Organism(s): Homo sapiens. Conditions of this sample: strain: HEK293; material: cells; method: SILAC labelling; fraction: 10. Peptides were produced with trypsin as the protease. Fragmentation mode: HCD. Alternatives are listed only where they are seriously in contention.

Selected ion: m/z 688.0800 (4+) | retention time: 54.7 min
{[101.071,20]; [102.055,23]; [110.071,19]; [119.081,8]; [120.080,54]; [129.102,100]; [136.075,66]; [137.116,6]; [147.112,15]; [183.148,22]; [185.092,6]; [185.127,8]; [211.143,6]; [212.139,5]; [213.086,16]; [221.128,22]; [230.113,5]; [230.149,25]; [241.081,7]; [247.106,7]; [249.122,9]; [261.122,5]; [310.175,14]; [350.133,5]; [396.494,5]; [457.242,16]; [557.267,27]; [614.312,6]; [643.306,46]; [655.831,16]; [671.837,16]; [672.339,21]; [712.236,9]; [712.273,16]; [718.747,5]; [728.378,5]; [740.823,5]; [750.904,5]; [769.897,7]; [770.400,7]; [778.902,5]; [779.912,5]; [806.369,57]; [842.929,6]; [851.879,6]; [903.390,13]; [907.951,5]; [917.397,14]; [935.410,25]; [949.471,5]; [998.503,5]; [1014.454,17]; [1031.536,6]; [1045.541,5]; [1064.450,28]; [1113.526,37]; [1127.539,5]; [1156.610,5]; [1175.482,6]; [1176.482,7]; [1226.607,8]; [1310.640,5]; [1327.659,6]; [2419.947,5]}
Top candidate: TKPIWTRNTEDITQEEYGEFYK picked at isotope +1 (prob. 65%); else TKPIWTRNTEDITQ(deam)EEYGEFYK (prob. 25%)
Protein's organism: Homo sapiens
Fragment matches (top candidate):
ion	m/z
imm(Q)	101.071
imm(E)	102.055
imm(F)	120.080
y_1-H2O	129.102
imm(Y)	136.075
y_1	147.112
int(PI-CO)	183.148
int(PI)	211.143
b_2-H2O	212.139
int(TQ)	230.113
b_2	230.149
y_2	310.175
int(EYG)	350.133
y_3	457.242
y_5	643.306
b_11^2+	671.837
b_11^2+ isotope	672.339
b_12^2+	728.378
b_13-H2O^2+	769.897
b_13-H2O^2+ isotope	770.400
b_13^2+	778.902
y_6	806.369
b_14^2+	842.929
y_7-H2O	917.397
y_7	935.410
y_8	1064.450
y_9-NH3	1175.482
y_9-NH3 isotope	1176.482